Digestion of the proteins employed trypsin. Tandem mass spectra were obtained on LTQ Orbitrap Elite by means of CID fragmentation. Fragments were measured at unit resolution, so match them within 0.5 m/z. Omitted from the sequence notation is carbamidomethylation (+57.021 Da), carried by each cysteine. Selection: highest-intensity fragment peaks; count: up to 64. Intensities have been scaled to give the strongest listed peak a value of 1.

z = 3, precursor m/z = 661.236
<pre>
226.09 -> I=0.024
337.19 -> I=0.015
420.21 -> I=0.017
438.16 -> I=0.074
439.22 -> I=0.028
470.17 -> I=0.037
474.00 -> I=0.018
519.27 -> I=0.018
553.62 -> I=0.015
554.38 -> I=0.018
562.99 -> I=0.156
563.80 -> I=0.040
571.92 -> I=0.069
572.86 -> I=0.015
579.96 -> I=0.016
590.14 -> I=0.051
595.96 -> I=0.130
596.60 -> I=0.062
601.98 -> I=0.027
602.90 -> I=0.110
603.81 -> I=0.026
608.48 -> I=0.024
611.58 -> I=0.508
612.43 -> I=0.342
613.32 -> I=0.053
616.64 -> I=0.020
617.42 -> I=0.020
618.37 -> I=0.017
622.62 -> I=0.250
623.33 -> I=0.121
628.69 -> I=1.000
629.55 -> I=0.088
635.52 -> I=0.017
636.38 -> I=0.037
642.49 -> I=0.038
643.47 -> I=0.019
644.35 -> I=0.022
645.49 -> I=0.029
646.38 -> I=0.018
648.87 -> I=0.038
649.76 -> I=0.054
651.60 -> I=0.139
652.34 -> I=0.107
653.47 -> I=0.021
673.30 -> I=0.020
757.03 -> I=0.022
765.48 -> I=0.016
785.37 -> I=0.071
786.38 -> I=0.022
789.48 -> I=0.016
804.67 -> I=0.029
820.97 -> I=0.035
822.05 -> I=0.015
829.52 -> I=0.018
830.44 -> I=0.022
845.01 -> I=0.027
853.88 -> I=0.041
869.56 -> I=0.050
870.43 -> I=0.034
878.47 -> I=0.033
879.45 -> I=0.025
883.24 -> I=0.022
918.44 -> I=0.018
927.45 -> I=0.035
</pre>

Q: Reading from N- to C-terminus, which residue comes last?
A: Lysine, i.e. K.

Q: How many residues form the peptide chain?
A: Its length is 15 residues.

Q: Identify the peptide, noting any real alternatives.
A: KPEDS[Phospho]ERDS[Phospho]DEEEEK, 99%

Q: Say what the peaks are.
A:
* 226.09 = b2
* 602.90 = b9^2+
* 611.58 = b10-H3PO4^2+
* 628.69 = parent-H3PO4^3+
* 651.60 = b10-H2O^2+ or b10-NH3^2+
* 853.88 = b13^2+
* 869.56 = b14-H3PO4^2+
* 878.47 = y14-H3PO4^2+

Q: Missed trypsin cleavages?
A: The count is 1, after R7.

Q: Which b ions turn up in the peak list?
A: b2, b9 and b13.

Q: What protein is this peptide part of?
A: AT-rich interactive domain-containing protein 4A (Arid4a, F8VPQ2), residues 537 to 551.

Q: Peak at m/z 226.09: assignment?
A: The ion at m/z 226.09 is b2, corresponding to the first 2 residues (KP), charge 1+.